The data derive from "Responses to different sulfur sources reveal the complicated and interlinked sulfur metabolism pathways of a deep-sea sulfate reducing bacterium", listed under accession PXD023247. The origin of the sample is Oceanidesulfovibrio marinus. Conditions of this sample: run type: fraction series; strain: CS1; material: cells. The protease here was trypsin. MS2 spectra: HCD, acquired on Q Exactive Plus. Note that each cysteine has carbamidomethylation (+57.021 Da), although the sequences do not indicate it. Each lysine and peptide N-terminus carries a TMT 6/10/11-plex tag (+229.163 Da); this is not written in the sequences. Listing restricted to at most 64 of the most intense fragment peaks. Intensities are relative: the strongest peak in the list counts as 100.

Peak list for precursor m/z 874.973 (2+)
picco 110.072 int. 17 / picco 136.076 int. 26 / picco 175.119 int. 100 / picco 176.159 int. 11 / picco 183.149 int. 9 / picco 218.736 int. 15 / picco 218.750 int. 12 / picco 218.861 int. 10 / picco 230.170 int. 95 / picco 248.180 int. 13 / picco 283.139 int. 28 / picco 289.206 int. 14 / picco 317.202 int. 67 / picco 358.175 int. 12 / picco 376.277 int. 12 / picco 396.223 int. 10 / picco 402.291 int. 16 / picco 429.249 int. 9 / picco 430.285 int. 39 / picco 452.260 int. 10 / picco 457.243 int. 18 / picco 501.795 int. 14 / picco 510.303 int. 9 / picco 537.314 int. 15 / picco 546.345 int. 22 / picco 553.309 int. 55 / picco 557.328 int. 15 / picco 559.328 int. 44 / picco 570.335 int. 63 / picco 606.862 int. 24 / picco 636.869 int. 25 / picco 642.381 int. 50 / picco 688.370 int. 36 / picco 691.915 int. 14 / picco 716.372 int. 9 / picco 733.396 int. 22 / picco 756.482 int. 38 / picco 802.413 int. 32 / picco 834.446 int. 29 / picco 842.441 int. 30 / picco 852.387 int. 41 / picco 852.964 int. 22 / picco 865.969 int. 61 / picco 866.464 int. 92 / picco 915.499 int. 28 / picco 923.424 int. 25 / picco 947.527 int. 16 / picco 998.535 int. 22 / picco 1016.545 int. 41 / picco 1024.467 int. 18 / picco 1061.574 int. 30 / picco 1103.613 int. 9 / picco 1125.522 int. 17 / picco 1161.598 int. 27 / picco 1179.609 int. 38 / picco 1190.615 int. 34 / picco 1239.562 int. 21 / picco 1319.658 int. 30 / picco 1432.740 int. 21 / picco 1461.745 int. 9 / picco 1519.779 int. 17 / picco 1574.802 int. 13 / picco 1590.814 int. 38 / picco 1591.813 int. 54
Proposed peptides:
#1 SIEENLTYPGQIR - 99%
Modified residues: only the fixed ones
Calculated mass: 1747.9308 Da
Bonds covered: 10 of 12
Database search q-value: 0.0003
Protein match: Ribonuclease Y (rny, A0A6P1ZJR1)
Location: 494-506
Species: Oceanidesulfovibrio marinus
Observed mass: 1747.931 Da
Order not shown by the fragments: P9-Q11
Ion assignments:
y1	175.12
intact tag	230.17
p-NH3^2	866.46
b1	317.20
y5	570.34
p-H2O^2	865.97
y5-NH3	553.31
b3	559.33
b7	1016.55
b2	430.29
b8	1179.61
b4	688.37
y10	1190.62
b5	802.41
y9	1061.57
y11	1319.66
y7	834.45
int. PGQ	283.14
b6	915.50
b8-H2O	1161.60
imm Y	136.08
y6	733.40
b7-H2O	998.54
y12	1432.74
a2	402.29
y8	947.53
a1	289.21
int. PGQI	396.22
b11	1461.75
y6-NH3	716.37